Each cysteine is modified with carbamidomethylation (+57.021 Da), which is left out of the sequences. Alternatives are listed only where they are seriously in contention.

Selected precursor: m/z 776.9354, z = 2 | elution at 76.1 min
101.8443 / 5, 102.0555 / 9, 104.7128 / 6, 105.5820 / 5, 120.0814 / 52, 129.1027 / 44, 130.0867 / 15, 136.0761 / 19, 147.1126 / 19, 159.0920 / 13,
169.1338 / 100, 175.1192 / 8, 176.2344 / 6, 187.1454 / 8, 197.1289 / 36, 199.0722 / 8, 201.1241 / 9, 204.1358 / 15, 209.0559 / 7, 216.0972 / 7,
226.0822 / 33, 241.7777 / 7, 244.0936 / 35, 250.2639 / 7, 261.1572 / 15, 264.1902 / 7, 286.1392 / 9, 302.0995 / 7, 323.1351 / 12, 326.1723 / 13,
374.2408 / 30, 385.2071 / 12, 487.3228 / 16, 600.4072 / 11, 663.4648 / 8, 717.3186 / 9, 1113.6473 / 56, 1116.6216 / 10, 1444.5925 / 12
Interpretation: ENPVEGDLVLLLGGK
ID confidence: very strong
Alternatives: none found
Modifications: none
Formula: C69H117N17O23
Matched intensity: 51%
Backbone bonds with an ion: 8 of 14
Measured neutral mass: 1551.856 Da
Residues whose order the peaks leave open: E1-N2, P3-V4, E5-V9
Fragment assignments: 147.11 (y1), 204.14 (y2), 261.16 (y3), 374.24 (y4), 487.32 (y5), 600.41 (y6), 1113.65 (y11), 244.09 (b2), 129.10 (y1-H2O), 130.09 (y1-NH3), 226.08 (b2-H2O), 323.14 (b3-H2O), 102.06 (a1), 216.10 (a2), 286.14 (internal VEG), 302.10 (internal EGD), 326.17 (internal PVE), 385.21 (internal GDLV)

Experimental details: Sample details: material: cell pellet. Proteins were cut into peptides with trypsin. Data were collected on Q Exactive.